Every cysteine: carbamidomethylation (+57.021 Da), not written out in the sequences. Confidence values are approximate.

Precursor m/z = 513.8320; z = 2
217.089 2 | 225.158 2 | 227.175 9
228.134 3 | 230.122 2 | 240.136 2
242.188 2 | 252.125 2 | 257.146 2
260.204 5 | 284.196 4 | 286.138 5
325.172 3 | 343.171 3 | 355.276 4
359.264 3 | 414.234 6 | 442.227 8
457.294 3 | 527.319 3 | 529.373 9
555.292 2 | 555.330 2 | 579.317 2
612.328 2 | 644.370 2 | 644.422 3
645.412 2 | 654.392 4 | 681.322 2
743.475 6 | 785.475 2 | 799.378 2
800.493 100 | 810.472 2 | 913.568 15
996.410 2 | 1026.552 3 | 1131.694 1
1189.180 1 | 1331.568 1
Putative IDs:
- LLGVDGLVLK: high
Modifications: none
Theoretical neutral mass: 1025.6485 Da
Matched intensity: 65%
Bond coverage: 5 of 9
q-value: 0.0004
Residues whose order the peaks leave open: V4-D5, G6-L7, V8-K10
Peak labels:
m/z 359.264: y(3)
m/z 529.373: y(5)
m/z 743.475: y(7)
m/z 800.493: y(8)
m/z 913.568: y(9)
m/z 457.294: y(9) 2+
m/z 227.175: b(2)
m/z 284.196: b(3)
m/z 242.188: y(2)-H2O
m/z 286.138: int(DGL)

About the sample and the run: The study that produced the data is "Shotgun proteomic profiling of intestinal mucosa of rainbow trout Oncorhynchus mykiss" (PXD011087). Sample from Oncorhynchus mykiss. Conditions of this sample: material: posterior intestinal mucosa; treatment: Yersinia ruckeri biotype 1 (CSF007-82) bath exposure; time: 3 days post exposure; extract: FASP tryptic digest. Digestion: trypsin. What were the spectra measured on? TripleTOF 5600.